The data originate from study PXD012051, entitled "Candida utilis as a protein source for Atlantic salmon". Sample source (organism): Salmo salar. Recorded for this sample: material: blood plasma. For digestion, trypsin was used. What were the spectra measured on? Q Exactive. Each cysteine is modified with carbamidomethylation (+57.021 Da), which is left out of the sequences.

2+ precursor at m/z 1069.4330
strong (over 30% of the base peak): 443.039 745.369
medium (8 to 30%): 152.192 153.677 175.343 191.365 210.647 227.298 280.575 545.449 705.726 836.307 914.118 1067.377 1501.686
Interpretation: CGGSCDGPSEEKEPCVVDR (confidence 60%); alternatively something unlisted (confidence 40%)
Fragment ions: 745.37: y(6) | 1501.69: y(13)